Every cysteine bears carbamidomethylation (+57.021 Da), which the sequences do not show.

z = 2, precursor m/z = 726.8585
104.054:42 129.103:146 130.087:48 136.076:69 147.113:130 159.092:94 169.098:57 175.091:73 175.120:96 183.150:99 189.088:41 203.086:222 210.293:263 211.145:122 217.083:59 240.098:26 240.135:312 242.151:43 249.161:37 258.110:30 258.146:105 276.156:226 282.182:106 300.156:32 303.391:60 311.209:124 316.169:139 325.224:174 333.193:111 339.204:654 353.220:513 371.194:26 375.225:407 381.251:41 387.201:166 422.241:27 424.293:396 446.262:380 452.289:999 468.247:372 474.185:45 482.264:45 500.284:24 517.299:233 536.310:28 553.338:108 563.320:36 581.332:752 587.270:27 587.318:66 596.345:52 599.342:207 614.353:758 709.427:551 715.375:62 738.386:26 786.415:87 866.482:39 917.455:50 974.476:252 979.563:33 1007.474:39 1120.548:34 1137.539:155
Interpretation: MALYGMAQSIPDR
Confidence: 0.90
Mods: none
Elemental formula: C62H101N17O19S2
Calculated mass: 1451.6901 Da
Precursor error: +8.5 ppm
Bonds covered: 10 of 12
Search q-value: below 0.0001
Protein's organism: Drosophila melanogaster
Order not fixed by the main ion series: M1-A2, P11-D12
Annotated peaks: y9 at 974.48 | b2 at 203.09 | y3 at 387.20 | y10 at 1137.54 | b3 at 316.17 | y1 at 175.12 | y7 at 786.42 | a2 at 175.09 | imm. Y at 136.08 | y5 at 587.32 | y6 at 715.38 | y8 at 917.46 | imm. M at 104.05 | y4 at 500.28

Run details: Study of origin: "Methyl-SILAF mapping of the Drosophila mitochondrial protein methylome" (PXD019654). Sample organism: Drosophila melanogaster. Digestion enzyme: trypsin. The spectra were recorded with HCD fragmentation.